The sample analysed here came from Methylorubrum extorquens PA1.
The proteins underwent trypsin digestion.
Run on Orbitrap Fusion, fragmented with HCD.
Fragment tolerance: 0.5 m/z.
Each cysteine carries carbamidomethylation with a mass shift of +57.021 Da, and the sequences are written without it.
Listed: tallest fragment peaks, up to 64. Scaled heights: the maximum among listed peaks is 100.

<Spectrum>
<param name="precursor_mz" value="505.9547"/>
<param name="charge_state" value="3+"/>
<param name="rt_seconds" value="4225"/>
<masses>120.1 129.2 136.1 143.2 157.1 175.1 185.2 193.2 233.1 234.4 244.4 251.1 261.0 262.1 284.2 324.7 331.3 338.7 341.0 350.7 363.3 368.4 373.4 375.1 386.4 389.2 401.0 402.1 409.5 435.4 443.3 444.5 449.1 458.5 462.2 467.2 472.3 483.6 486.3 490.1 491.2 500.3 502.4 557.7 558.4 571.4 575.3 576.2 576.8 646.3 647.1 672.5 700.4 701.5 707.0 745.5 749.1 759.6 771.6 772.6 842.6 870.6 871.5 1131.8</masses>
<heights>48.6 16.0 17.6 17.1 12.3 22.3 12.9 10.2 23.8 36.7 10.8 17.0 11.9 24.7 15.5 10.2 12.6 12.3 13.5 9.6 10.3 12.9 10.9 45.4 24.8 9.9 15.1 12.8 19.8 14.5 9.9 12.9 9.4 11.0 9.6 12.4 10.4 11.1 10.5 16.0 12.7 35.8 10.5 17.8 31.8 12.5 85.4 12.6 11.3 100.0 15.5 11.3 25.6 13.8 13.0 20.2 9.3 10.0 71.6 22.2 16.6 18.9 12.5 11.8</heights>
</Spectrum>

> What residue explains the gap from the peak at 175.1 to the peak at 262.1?
Observed 87.0, residue mass 87.0, matched to serine (S).

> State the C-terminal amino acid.
R, that is, arginine.

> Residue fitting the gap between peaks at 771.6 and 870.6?
With a residue mass of 99.1, valine (V) matches the gap of 99.0.

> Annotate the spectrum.
* 157.1 = y1-H2O
* 175.1 = y1
* 262.1 = y2
* 331.3 = a3
* 350.7 = b6²⁺
* 373.4 = y7²⁺
* 375.1 = y3
* 386.4 = b7²⁺
* 472.3 = b4
* 486.3 = y4-H2O
* 500.3 = parent-H2O³⁺
* 571.4 = b5 or b11²⁺
* 575.3 = y5
* 576.2 = y5 M+1
* 646.3 = y6
* 647.1 = y6 M+1
* 700.4 = b6
* 701.5 = b6 M+1
* 745.5 = y7
* 771.6 = b7
* 772.6 = b7 M+1
* 870.6 = b8
* 871.5 = b8 M+1

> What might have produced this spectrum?
1. TRTLVEAVAAELSR | 99%

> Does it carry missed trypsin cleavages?
Yes; the enzyme missed 1, after R2.

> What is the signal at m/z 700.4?
m/z 700.4 is labelled b6, which refers to the first 6 residues (TRTLVE), charge 1+.